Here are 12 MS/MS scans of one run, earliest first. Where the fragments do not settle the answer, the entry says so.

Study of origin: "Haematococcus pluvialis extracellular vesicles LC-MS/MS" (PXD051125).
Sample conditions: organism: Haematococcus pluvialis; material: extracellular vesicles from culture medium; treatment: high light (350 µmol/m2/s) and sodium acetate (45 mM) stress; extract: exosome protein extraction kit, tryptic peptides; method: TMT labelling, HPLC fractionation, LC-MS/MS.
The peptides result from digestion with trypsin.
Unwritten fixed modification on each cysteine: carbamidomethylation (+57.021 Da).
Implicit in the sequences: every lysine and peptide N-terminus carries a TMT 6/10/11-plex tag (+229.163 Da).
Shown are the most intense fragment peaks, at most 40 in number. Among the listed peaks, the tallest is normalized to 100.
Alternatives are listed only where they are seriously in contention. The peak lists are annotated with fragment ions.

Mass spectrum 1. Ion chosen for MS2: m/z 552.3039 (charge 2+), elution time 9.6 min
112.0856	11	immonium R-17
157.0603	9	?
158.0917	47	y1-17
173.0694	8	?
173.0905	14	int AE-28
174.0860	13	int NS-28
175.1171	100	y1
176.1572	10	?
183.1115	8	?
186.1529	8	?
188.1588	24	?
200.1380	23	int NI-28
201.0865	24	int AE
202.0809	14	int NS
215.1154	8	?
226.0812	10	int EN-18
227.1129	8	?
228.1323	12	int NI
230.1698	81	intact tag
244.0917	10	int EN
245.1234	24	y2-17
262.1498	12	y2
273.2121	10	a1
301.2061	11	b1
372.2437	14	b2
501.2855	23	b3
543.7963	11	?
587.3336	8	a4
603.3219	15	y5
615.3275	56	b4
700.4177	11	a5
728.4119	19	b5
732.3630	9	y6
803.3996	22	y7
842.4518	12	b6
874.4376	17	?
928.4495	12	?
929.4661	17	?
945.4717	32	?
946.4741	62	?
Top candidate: AAENINSR
Reliability: 0.95
PTMs: only the fixed ones | Chemical formula: C42[13C]4H79N14[15N]O16 | Bond coverage: 7 of 7

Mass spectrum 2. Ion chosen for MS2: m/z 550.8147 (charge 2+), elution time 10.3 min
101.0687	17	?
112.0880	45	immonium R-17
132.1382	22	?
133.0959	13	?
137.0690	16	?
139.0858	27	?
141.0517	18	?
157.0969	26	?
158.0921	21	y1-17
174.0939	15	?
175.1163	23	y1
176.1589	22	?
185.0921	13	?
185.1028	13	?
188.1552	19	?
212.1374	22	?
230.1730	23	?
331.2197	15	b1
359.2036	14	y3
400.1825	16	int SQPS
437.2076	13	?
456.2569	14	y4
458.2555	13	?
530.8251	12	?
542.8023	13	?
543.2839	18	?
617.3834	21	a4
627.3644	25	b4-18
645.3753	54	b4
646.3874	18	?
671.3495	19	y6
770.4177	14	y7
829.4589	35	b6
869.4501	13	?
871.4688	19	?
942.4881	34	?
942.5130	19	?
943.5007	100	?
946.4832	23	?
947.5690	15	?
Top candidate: TVSQPSPR
Reliability: 0.85
PTMs: only the fixed ones | Chemical formula: C44[13C]4H82N13[15N]O15 | Bond coverage: 6 of 7

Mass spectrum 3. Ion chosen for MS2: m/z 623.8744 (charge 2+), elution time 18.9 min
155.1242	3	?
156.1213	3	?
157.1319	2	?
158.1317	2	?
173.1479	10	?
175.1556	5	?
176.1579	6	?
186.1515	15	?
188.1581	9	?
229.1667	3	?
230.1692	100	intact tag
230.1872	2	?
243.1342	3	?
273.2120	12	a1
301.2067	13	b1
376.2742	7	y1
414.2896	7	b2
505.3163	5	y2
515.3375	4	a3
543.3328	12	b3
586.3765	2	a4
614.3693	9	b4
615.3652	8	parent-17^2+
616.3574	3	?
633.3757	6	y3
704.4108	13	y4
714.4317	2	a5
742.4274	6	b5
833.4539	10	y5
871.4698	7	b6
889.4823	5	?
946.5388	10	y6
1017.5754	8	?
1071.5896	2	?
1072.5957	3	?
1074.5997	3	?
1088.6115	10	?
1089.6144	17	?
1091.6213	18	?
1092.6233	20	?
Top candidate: ALEAQEK
Reliability: 0.95
PTMs: only the fixed ones | Chemical formula: C49[13C]8H97N11[15N]2O17 | Bond coverage: 6 of 6

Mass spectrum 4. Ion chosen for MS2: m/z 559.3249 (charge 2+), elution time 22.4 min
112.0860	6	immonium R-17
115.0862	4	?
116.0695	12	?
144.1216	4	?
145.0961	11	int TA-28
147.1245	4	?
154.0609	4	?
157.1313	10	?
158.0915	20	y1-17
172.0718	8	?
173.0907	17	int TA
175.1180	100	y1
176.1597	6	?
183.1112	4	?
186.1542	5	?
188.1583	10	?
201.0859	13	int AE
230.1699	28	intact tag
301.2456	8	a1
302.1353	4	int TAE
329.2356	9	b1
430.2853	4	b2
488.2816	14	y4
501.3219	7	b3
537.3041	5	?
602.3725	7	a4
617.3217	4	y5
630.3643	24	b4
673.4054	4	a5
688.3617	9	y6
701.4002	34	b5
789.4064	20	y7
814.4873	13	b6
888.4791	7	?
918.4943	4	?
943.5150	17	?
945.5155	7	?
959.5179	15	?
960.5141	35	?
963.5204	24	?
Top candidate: VTAEALER
Reliability: 0.98
PTMs: only the fixed ones | Chemical formula: C45[13C]4H85N12[15N]O16 | Bond coverage: 7 of 7

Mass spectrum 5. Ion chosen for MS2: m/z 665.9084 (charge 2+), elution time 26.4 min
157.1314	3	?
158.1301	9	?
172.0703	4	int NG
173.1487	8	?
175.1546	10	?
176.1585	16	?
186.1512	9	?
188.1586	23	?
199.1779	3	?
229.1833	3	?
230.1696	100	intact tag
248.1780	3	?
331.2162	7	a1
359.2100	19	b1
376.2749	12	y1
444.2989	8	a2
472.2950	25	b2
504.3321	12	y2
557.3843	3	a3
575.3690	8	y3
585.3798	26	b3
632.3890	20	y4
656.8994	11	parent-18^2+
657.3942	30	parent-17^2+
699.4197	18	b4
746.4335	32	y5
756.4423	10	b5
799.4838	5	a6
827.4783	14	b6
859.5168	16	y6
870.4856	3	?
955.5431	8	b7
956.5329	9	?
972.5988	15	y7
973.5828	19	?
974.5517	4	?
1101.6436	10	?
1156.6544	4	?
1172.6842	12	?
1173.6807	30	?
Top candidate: ELLNGAQK
Reliability: 0.98
PTMs: only the fixed ones | Chemical formula: C53[13C]8H105N13[15N]2O17 | Bond coverage: 7 of 7

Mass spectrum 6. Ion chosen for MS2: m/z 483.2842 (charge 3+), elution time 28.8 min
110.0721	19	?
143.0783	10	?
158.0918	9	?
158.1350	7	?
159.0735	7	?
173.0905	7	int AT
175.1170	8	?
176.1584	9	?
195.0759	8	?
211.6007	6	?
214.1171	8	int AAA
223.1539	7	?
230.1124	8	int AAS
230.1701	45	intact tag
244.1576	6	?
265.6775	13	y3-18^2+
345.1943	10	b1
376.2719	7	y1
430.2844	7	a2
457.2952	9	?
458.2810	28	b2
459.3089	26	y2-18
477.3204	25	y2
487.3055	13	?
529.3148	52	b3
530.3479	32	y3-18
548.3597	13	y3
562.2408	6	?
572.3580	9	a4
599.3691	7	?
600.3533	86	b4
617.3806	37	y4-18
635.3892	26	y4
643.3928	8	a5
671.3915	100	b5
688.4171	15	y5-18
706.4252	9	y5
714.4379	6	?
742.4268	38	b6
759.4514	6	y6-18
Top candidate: DLAAAAASATK
Reliability: 0.90
PTMs: only the fixed ones | Chemical formula: C57[13C]8H112N14[15N]2O20 | Bond coverage: 10 of 10

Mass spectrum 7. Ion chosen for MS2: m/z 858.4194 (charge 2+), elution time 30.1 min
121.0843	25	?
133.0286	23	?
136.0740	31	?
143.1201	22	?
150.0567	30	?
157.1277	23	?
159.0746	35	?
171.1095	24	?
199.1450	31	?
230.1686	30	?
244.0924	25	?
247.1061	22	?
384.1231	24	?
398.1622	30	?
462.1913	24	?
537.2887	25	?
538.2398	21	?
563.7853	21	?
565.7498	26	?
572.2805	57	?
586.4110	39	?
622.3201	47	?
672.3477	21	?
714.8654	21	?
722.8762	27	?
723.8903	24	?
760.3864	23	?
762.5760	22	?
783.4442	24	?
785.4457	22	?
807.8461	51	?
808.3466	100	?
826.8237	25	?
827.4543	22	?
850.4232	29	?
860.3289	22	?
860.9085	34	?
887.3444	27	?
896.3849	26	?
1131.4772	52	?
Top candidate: unassigned

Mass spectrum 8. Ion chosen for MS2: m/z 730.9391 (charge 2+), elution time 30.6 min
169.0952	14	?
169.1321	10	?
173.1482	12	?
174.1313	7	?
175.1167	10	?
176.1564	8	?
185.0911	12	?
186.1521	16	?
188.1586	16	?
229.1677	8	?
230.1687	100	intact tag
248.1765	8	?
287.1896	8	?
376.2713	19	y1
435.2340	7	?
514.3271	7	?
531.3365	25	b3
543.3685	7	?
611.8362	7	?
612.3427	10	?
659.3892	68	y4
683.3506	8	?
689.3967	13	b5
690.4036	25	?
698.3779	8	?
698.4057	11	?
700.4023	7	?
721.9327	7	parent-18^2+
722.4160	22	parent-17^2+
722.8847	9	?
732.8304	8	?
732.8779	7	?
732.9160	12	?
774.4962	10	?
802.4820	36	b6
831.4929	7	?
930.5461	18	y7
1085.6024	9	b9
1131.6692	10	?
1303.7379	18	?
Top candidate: TSITGLPADK
Reliability: 0.45

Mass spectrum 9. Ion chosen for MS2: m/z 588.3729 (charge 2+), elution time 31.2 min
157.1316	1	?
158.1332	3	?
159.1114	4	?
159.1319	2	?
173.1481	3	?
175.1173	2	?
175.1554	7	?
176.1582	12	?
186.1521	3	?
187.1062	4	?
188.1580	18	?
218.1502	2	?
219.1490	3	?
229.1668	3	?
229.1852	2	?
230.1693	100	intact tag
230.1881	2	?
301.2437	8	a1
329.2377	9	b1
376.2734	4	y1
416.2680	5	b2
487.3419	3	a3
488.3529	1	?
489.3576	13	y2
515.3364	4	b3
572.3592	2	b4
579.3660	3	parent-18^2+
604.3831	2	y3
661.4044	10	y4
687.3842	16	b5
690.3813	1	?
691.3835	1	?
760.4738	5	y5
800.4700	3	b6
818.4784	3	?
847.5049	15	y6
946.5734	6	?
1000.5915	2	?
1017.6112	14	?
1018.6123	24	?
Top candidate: VSVGDLK
Reliability: 0.90
PTMs: only the fixed ones | Chemical formula: C47[13C]8H96N10[15N]2O15 | Bond coverage: 6 of 6

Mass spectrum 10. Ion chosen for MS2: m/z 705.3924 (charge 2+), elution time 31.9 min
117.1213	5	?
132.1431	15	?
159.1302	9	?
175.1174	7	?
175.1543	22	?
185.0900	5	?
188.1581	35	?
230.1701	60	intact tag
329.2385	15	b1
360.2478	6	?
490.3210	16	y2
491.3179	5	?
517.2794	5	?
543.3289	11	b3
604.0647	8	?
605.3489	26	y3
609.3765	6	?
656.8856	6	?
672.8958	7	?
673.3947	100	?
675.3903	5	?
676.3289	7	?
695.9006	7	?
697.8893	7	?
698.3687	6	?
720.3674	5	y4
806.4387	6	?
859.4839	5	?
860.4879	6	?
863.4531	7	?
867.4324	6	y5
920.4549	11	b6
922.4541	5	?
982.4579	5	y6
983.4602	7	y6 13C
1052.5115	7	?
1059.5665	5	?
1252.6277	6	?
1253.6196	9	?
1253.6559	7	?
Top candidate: VVDFDDNK
Reliability: 0.90
PTMs: only the fixed ones | Chemical formula: C57[13C]8H102N12[15N]2O20 | Bond coverage: 6 of 7

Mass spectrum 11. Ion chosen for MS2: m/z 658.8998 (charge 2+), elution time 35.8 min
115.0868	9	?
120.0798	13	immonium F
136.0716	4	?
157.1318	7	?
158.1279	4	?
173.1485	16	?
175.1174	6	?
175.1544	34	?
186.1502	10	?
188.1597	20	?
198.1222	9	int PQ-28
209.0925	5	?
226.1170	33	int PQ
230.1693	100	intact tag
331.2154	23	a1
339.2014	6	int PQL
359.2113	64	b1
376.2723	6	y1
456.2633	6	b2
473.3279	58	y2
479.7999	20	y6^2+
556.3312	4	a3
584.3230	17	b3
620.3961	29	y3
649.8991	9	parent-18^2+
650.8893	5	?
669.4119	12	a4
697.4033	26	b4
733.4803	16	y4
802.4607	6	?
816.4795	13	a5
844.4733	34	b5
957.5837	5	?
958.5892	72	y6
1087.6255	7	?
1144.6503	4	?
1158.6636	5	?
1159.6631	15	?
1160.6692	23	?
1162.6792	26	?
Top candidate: EPQLFPK
Reliability: 0.90
PTMs: only the fixed ones | Chemical formula: C57[13C]8H103N11[15N]2O15 | Bond coverage: 6 of 6

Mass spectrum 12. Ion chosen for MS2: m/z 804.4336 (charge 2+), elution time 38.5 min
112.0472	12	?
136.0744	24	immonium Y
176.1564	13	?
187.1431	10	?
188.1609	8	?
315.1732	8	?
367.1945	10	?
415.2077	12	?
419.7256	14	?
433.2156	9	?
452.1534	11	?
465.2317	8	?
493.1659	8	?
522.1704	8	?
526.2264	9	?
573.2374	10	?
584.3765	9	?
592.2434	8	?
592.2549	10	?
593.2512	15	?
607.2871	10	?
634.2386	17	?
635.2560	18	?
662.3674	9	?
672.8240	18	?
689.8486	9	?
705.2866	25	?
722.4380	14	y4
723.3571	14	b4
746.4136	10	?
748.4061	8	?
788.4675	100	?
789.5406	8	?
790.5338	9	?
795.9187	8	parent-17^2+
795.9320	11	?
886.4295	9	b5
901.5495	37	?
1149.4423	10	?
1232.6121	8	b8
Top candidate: LYCGYFQAK
Reliability: 0.40